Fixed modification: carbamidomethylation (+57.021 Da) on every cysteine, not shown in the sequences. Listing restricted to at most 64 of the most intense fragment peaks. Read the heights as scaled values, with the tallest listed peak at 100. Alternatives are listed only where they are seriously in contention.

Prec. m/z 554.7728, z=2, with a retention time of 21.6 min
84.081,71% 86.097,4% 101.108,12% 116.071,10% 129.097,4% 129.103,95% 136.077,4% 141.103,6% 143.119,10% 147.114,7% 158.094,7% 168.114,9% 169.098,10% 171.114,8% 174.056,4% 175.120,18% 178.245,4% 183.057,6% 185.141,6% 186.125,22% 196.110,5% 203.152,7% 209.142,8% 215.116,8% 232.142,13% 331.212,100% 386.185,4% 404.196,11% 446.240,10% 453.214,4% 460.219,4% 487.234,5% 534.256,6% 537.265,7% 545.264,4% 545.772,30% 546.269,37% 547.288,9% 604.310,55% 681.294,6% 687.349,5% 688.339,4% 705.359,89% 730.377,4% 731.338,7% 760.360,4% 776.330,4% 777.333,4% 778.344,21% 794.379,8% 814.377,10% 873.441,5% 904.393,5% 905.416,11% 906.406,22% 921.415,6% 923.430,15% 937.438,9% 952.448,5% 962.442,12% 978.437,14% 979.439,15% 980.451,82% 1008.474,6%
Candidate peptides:
* KGW(+31.99)TGTDVGR, probability 90%
Modifications: dioxidation on W3
Molecular formula: C46H73N15O17
Calculated monoisotopic mass: 1107.5309 Da
Explained intensity: 68%
Measured neutral mass: 1107.531 Da
Residues the ladder does not order: none
Matched peaks:
- 84.081: immonium K-NH3
- 101.108: a1+
- 158.094: y1-NH3+
- 168.114: b2-H2O+
- 169.098: b2-NH3+
- 175.120: y1+
- 186.125: b2+
- 215.116: y2-NH3+
- 232.142: y2+
- 331.212: y3+
- 386.185: b3-H2O+
- 404.196: b3+
- 446.240: y4+
- 453.214: y8-H2O++
- 487.234: b4-H2O+
- 545.772: precursor-H2O++
- 546.269: precursor-NH3++
- 547.288: y5+
- 604.310: y6+
- 687.349: y7-H2O+
- 705.359: y7+
- 778.344: b7+
- 905.416: y8-H2O+
- 906.406: y8-NH3+
- 923.430: y8+
- 962.442: y9-H2O+
- 980.451: y9+

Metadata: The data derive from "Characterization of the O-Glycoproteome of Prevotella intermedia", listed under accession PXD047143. Biological source: Prevotella intermedia ATCC 25611 = DSM 20706. Sample details: strain: ATCC 25611. Proteins were proteolysed with trypsin. Acquired on Orbitrap Fusion Lumos.